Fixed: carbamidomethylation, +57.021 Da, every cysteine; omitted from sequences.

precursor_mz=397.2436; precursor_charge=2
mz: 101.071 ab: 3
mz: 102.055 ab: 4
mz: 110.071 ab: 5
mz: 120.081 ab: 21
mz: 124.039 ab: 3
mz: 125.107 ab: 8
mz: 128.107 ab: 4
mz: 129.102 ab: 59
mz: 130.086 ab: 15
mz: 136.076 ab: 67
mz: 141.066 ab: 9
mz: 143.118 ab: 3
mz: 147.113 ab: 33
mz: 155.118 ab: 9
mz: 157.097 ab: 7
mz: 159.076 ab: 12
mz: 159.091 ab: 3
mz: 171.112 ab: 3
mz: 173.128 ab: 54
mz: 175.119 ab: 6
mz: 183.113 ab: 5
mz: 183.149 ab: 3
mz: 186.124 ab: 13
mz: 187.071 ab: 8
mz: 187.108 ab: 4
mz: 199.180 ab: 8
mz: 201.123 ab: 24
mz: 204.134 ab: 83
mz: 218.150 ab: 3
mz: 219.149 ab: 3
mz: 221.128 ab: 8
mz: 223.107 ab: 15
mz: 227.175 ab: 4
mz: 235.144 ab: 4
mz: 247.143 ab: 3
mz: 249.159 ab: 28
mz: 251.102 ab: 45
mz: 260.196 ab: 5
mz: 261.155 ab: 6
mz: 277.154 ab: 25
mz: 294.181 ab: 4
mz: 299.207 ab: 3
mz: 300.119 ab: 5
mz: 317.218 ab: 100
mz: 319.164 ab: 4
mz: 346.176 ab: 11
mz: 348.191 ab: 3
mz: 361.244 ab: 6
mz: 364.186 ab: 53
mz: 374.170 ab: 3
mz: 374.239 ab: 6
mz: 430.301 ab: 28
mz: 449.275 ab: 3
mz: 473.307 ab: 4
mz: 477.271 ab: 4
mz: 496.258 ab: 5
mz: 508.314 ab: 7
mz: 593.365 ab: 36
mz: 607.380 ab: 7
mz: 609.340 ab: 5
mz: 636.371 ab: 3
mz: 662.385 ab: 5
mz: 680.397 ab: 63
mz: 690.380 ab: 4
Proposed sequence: LSYIIGK
Confidence: possible
Other contenders: ISYIIGK (possible)
Leucine and isoleucine cannot be told apart here.
Explained peaks (first sequence): 129.10 (y1-H2O), 130.09 (y1-NH3), 136.08 (imm(Y)), 143.12 (int. IG-CO), 147.11 (y1), 171.11 (int. IG), 173.13 (a2), 183.11 (b2-H2O), 186.12 (y2-H2O), 187.11 (y2-NH3), 199.18 (int. II-CO), 201.12 (b2), 204.13 (y2), 223.11 (int. SY-CO), 227.18 (int. II), 249.16 (int. YI-CO), 251.10 (int. SY), 277.15 (int. YI), 299.21 (y3-H2O), 317.22 (y3), 346.18 (b3-H2O), 364.19 (b3), 430.30 (y4), 449.28 (a4), 477.27 (b4), 593.37 (y5), 662.39 (y6-H2O), 680.40 (y6)

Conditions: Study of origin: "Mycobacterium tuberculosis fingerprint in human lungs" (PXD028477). Species listed for the study: Homo sapiens and Mycobacterium tuberculosis H37Rv. EBC lyophilised; 35 µg protein in 5% SDS, TCEP/chloroacetamide, S-Trap trypsin digestion; nanoLC C18 50 cm, 60 min gradient, Q Exactive HF-X DDA top12 HCD; Mascot search against human and M. tuberculosis H37Rv. Sample conditions: material: exhaled breath condensate; extract: total protein, trypsin digest. Protein cleavage by trypsin. Tandem mass spectra were obtained on Q Exactive HF-X.